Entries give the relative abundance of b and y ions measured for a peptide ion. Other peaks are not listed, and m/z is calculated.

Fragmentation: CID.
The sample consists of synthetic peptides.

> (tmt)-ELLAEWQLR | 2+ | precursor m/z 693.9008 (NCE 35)
288.203	2	y2
359.213	28	b1
416.262	3	y3
472.297	33	b2
585.381	40	b3
602.341	79	y4
656.418	27	b4
731.383	10	y5
785.461	100	b5
802.421	33	y6
915.505	28	y7
971.540	14	b6
1028.589	37	y8
1099.599	24	b7
1212.683	12	b8

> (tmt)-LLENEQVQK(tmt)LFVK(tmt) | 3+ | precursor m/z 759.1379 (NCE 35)
343.254	29	b1
376.276	45	y1
456.338	22	b2
475.344	32	y2
546.881	19	y5 2+
585.381	32	b3
610.910	36	y6 2+
622.413	62	y3
660.444	25	y7 2+
699.424	19	b4
724.474	48	y8 2+
735.497	50	y4
770.959	79	b9 2+
788.995	14	y9 2+
827.501	86	b10 2+
828.466	43	b5
846.016	66	y10 2+
901.035	86	b11 2+
910.538	51	y11 2+
950.569	68	b12 2+
956.525	28	b6
967.080	100	y12 2+
1055.593	24	b7
1092.755	11	y5
1183.652	17	b8
1220.813	11	y6
1319.881	3	y7
1540.910	2	b9
1653.994	1	b10
1801.062	1	b11

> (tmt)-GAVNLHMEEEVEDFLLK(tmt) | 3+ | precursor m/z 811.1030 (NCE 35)
358.229	1	b2
375.260	2	y4 2+
376.276	35	y1
411.245	17	b6 2+
457.297	2	b3
476.765	11	b7 2+
489.360	47	y2
541.287	16	b8 2+
571.340	9	b4
602.444	29	y3
605.808	19	b9 2+
670.329	53	b10 2+
684.424	19	b5
719.864	56	b11 2+
749.512	26	y4
784.385	28	b12 2+
821.483	9	b6
841.898	100	b13 2+
864.539	24	y5
874.442	3	y12 2+
915.432	86	b14 2+
930.984	1	y13 2+
952.524	5	b7
971.975	84	b15 2+
993.582	32	y6
1028.517	52	b16 2+
1037.540	2	y15 2+
1081.566	2	b8
1092.650	13	y7
1210.609	1	b9
1221.693	5	y8
1339.651	1	b10
1350.735	3	y9
1479.778	4	y10
1610.818	2	y11

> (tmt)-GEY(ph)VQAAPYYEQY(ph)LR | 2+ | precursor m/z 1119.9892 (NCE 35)
416.234	5	b2
531.233	2	y3
641.779	5	y9 2+
659.291	11	y4
741.327	2	y11 2+
758.332	13	b4
788.334	2	y5
886.391	21	b5
912.376	2	y13 2+
951.397	15	y6
957.428	41	b6
1028.465	98	b7
1211.513	100	y8
1282.550	23	y9
1288.581	10	b9
1353.588	12	y10
1451.645	6	b10
1580.714	9	y12
1708.746	3	b12
1823.744	1	y13
1951.775	2	b13
1952.787	1	y14

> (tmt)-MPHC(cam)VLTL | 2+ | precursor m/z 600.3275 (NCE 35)
233.150	2	y2
346.234	2	y3
361.211	4	b1
378.180	22	b4 2+
427.714	74	b5 2+
484.256	100	b6 2+
534.780	43	b7 2+
595.322	2	b3
742.392	1	y6
755.353	4	b4
839.444	2	y7
854.421	11	b5
967.505	4	b6

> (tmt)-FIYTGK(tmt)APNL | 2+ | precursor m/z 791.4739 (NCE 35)
343.198	8	y3
377.239	37	b1
414.235	3	y4
490.323	36	b2
584.860	68	b6 2+
620.379	100	b7 2+
653.386	25	b3
668.905	6	b8 2+
725.927	100	b9 2+
754.434	18	b4
771.493	6	y5
811.455	5	b5
828.514	29	y6
929.562	34	y7
1092.625	55	y8
1168.713	10	b6
1205.709	28	y9
1239.750	20	b7

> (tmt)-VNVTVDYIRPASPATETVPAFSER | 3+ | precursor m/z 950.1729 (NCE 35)
329.239	9	b1
391.194	1	y3
443.282	8	b2
538.262	1	y4
542.350	9	b3
643.398	10	b4
645.374	23	b9 2+
652.828	1	y12 2+
706.352	19	y6
729.419	4	b11 2+
742.466	5	b5
772.935	6	b12 2+
780.389	1	y15 2+
805.420	4	y7
821.462	1	b13 2+
857.493	78	b6
858.439	30	y16 2+
906.468	18	y8
907.504	13	b15 2+
914.981	7	y17 2+
972.025	11	b16 2+
996.513	100	y18 2+
1020.556	9	b7
1022.549	13	b17 2+
1035.510	4	y9
1054.026	6	y19 2+
1072.083	15	b18 2+
1103.561	8	y20 2+
1120.610	1	b19 2+
1133.640	7	b8
1136.558	6	y10
1154.084	31	y21 2+
1156.128	6	b20 2+
1203.619	12	y22 2+
1207.595	2	y11
1229.663	5	b21 2+
1260.640	50	y23 2+
1273.179	6	b22 2+
1289.741	2	b9
1304.648	11	y12
1337.700	25	b23 2+
1391.680	3	y13
1462.717	1	y14
1559.770	23	y15

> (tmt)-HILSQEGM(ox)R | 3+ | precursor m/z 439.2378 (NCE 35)
175.119	9	y1
240.660	18	b2 2+
297.202	77	b3 2+
318.642	8	y5 2+
322.154	4	y2
340.718	47	b4 2+
362.158	45	y6 2+
367.229	48	b1
379.176	47	y3
404.748	33	b5 2+
418.700	37	y7 2+
469.269	61	b6 2+
475.242	7	y8 2+
480.313	100	b2
497.780	7	b7 2+
508.218	53	y4
571.297	11	b8 2+
593.397	47	b3
636.277	29	y5
680.429	11	b4
723.309	82	y6
808.488	2	b5
836.393	4	y7

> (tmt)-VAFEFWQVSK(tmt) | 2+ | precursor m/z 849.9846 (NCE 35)
329.239	44	b1
376.276	33	y1
400.276	39	b2
463.308	75	y2
547.344	40	b3
562.376	55	y3
676.387	100	b4
690.435	56	y4
823.455	81	b5
876.514	76	y5
1009.534	45	b6
1023.582	86	y6
1137.593	57	b7
1152.625	52	y7
1236.661	57	b8
1299.693	51	y8
1323.693	18	b9
1370.731	88	y9

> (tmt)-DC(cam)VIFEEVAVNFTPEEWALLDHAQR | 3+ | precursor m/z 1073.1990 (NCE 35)
345.197	2	b1
374.215	3	y3
426.738	2	y7 2+
462.257	1	y8 2+
505.228	6	b2
511.274	33	y4
555.296	3	y9 2+
604.296	19	b3
619.817	2	y10 2+
626.300	21	y5
684.339	2	y11 2+
717.380	66	b4
732.865	33	y12 2+
739.385	22	y6
783.389	15	y13 2+
852.469	22	y7
856.923	5	y14 2+
864.449	32	b5
913.945	10	y15 2+
923.506	28	y8
963.479	8	y16 2+
993.491	27	b6
998.997	5	y17 2+
1048.532	3	y18 2+
1109.585	24	y9
1122.534	48	b7
1177.574	2	y20 2+
1221.602	39	b8
1238.628	9	y10
1251.108	3	y21 2+
1292.639	43	b9
1307.651	2	y22 2+
1357.185	2	y23 2+
1367.670	6	y11
1391.708	46	b10
1422.691	5	b22 2+
1437.200	2	y24 2+
1458.210	1	b23 2+
1464.723	100	y12
1505.751	11	b11
1522.239	9	b24 2+
1565.771	23	y13
1652.819	10	b12
1712.839	9	y14
1753.867	14	b13
1826.882	13	y15
1925.950	3	y16
1979.962	1	b15
1996.988	2	y17

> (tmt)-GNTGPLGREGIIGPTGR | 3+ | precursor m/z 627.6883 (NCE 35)
215.624	4	y4 2+
232.140	2	y2
287.192	5	b1
401.235	9	b2
430.241	11	y4
487.262	52	y5
491.785	45	b8 2+
502.282	11	b3
528.301	4	y10 2+
556.812	38	y11 2+
559.304	45	b4
584.817	16	b10 2+
600.346	54	y6
613.354	100	y12 2+
641.359	43	b11 2+
661.881	7	y13 2+
690.391	29	y14 2+
697.901	68	b12 2+
713.430	7	y7
726.412	64	b13 2+
740.915	11	y15 2+
769.441	25	b6
770.452	52	y8
774.938	4	b14 2+
797.937	14	y16 2+
825.462	29	b15 2+
826.462	45	b7
853.973	61	b16 2+
899.495	34	y9

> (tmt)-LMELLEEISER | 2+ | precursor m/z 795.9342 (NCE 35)
304.162	4	y2
343.254	41	b1
391.194	7	y3
474.295	32	b2
504.278	66	y4
603.337	86	b3
633.320	67	y5
716.421	65	b4
762.363	28	y6
829.505	56	b5
875.447	36	y7
958.548	82	b6
988.531	69	y8
1087.591	100	b7
1117.573	42	y9
1200.675	36	b8
1248.614	83	y10
1287.707	10	b9
1416.749	17	b10